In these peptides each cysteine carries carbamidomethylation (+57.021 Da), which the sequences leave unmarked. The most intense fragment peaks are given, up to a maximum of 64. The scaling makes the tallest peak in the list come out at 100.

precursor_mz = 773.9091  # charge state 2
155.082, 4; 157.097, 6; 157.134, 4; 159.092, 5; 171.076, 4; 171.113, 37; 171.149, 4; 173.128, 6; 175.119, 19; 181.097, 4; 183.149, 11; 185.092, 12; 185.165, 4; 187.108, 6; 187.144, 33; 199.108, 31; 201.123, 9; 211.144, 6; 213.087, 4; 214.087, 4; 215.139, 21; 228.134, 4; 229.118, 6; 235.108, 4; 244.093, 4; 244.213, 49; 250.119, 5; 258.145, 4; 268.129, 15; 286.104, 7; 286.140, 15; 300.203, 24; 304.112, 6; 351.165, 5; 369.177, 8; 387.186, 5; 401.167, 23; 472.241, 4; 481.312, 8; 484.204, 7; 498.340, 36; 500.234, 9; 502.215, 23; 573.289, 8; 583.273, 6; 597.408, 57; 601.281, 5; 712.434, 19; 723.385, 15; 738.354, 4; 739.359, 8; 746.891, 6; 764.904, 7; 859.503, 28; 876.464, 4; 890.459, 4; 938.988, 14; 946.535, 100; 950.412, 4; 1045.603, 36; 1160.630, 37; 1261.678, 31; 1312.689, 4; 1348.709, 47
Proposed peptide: TPSTDVSFDVPLLR
Conf.: 99%
Modified residues: none; Chemical formula: C69H111N17O23; Calculated monoisotopic mass: 1545.8039 Da; Matched intensity: 74%; Bonds covered: 11 of 13; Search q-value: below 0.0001; Protein match: SH3 domain-containing protein (EHI_055350, B1N4I1); Observed mass: 1545.804 Da
Labelled peaks: 157.097 = int(PS-28), 171.113 = a2, 175.119 = y1, 181.097 = b2-18, 183.149 = int(PL-28), 185.092 = int(PS), 187.108 = int(VS), 199.108 = b2, 211.144 = int(PL), 235.108 = int(SF), 258.145 = a3, 268.129 = b3-18, 286.104 = int(STD-18), 286.140 = b3, 304.112 = int(STD), 369.177 = b4-18, 387.186 = b4, 401.167 = int(PSTD), 481.312 = y4-17, 484.204 = b5-18, 498.340 = y4, 500.234 = int(PSTDV), 502.215 = b5, 573.289 = a6, 583.273 = b6-18, 597.408 = y5, 601.281 = b6, 712.434 = y6, 723.385 = y13(2+), 764.904 = precursor-18(2+), 859.503 = y7, 946.535 = y8, 950.412 = b9, 1045.603 = y9, 1160.630 = y10, 1261.678 = y11, 1348.709 = y12

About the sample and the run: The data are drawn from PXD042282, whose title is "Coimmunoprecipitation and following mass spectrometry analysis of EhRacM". The sample originates from Entamoeba histolytica HM-1:IMSS. Recorded for this sample: strain: HM-1:IMSS; material: trophozoites; genotype: empty vector (pEhEx-HA mock); treatment: DSP crosslinking; medium: BIS medium; extract: anti-HA co-immunoprecipitation eluate. Enzyme used for proteolysis: trypsin. The spectra were recorded on Orbitrap Fusion Lumos.